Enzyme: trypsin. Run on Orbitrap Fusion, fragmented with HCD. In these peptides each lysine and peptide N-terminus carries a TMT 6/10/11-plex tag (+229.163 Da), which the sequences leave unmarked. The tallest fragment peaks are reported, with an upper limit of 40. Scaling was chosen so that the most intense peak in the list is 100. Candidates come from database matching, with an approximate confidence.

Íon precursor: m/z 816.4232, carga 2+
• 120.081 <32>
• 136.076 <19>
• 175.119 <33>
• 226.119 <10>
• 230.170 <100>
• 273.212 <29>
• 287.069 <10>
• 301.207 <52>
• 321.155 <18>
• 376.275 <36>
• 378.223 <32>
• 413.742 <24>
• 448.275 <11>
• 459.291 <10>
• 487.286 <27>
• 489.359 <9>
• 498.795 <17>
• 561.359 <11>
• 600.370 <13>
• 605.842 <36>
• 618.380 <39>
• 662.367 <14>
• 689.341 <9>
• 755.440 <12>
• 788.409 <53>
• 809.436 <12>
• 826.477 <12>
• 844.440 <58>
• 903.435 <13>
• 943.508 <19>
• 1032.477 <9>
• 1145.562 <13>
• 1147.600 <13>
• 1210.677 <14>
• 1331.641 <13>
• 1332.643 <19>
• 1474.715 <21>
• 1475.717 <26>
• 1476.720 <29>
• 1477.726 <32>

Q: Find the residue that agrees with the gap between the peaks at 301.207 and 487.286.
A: Observed 186.079, residue mass 186.079, matched to tryptophan (W).

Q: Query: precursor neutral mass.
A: Applying (m/z − 1.00728) × 2 yields 1630.832 Da.

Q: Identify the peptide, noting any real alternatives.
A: AWLEDVFGFYR, probability 99%

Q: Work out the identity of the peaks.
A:
230.170 → intact tag
844.440 → b5
788.409 → y6
301.207 → b1
175.119 → y1
120.081 → Imm-F
273.212 → a1
487.286 → b2
943.508 → b6
136.076 → Imm-Y
1332.643 → y10 isotope
321.155 → y2-NH3
600.370 → b3
1331.641 → y10
903.435 → y7
1145.562 → y9
1147.600 → b8
459.291 → a2
689.341 → y5
1032.477 → y8

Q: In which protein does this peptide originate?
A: Uncharacterized protein, isoform B (Dmel\CG7737, A0A0B4LET0), residues 373 to 383.

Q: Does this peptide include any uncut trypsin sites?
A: No missed sites.

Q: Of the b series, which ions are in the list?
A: b1, b2, b3, b5, b6 and b8.